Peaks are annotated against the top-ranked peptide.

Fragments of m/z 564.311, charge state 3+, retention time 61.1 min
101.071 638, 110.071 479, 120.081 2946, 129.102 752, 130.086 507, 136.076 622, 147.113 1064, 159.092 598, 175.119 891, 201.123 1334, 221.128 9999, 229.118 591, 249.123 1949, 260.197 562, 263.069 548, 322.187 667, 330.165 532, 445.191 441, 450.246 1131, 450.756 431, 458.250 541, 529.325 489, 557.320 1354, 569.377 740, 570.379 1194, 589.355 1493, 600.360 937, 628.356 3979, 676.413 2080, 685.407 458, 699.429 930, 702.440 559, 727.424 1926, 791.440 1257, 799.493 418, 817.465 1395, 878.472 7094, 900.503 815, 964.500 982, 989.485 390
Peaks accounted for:
147.113: y1 +K
260.197: y2 +I
589.355: y5 +TDI
702.440: y6 +I
817.465: y7 +D
964.500: y8 +M[Oxidation]
458.250: b4
557.320: b5 +V
628.356: b6 +A
727.424: b7 +V
989.485: b9 +M[Oxidation]D
129.102: y1-H2O
130.086: y1-NH3
685.407: y6-NH3
900.503: y8-CH4SO
529.325: a5
600.360: a6
699.429: a7
330.165: internal DIT
445.191: internal DITD
120.081: F immonium
Candidate sequences:
* RPFGVAVM[Oxidation]DITDIIK, probability 99%
Mods: oxidation on M8 | Formula: C76H127N19O22S | Theoretical neutral mass: 1689.9124 Da | Intensity explained: 41% | Backbone bonds with an ion: 9 of 14 | Protein match: Dedicator of cytokinesis protein 2 (Dock2, Q8C3J5) | Observed mass: 1689.911 Da | Order not fixed by the main ion series: R1-G4, T11-I13

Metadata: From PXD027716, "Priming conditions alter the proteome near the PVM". Species sampled: Mus musculus. The sample was digested using trypsin. The instrument in this experiment was Q Exactive HF; ions were fragmented by HCD.